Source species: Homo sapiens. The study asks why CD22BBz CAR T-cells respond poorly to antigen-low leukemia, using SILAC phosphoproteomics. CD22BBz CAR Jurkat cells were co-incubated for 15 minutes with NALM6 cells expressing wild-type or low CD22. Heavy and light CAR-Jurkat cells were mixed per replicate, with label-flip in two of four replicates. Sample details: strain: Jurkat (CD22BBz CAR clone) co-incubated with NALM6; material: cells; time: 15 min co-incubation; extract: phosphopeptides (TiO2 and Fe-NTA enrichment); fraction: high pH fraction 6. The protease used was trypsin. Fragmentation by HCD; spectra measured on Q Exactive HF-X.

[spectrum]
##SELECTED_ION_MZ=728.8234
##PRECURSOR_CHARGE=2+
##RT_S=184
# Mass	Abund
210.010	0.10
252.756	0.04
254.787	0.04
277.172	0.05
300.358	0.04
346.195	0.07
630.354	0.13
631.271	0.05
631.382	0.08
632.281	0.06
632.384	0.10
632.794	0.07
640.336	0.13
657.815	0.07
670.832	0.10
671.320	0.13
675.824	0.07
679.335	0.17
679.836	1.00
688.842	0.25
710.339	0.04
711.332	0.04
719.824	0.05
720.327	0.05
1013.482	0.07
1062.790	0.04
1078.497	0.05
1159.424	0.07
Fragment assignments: 640.336 = y8, 1013.482 = y11 +C[+57.0215]NV, 277.172 = b2 +R[+6.0201]N, 1159.424 = b12, 346.195 = b3-H3PO4, 679.836 = parent-H3PO4 2+, 719.824 = parent-H2O 2+, 720.327 = parent-H2O 2+ isotope
Likeliest peptide: R[+6.0201]NS[+79.9663]C[+57.0215]NVGGGGGGFK[+4.0251] (prob. 65%)
Measured neutral mass: 1455.632 Da